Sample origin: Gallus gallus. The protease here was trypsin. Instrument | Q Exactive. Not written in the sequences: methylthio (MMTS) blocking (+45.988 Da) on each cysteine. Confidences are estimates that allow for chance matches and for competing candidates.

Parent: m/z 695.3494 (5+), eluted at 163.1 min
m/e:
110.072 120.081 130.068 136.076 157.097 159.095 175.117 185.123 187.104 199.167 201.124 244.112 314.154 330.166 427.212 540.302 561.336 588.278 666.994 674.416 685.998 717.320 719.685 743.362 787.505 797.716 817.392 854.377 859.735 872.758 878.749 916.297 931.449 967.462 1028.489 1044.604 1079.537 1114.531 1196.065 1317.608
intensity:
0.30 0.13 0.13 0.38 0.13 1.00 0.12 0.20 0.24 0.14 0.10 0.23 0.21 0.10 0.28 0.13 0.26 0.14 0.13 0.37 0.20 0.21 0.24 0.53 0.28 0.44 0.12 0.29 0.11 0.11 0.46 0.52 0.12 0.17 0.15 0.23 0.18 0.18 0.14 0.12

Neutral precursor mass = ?
3471.711 Da, which is the difference m/z − 1.00728 multiplied by 5.

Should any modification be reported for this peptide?
No reportable modification.

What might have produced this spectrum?
- VSPSEIILGWYATGHDITEHSVLIHEYYSR - 99%

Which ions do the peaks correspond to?
  110.07 imm. H
  136.08 imm. Y
  175.12 y1
  187.10 b2
  330.17 SEI internal
  540.30 PSEII internal
  588.28 y4
  666.99 y16^3+
  686.00 y17^3+
  717.32 y5
  719.69 y18^3+
  743.36 y19^3+
  797.72 y20^3+
  817.39 y13^2+
  854.38 y6
  859.74 y21^3+
  878.75 y22^3+
  931.45 y15^2+
  967.46 y7
  1028.49 y17^2+
  1114.53 y19^2+
  1196.07 y20^2+
  1317.61 y22^2+

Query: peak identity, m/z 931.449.
m/z 931.449: y15^2+, the last 15 residues (DITEHSVLIHEYYSR), charge 2+.

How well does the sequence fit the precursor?
The m/z should be 695.3493 in theory, so the error is +0.2 ppm.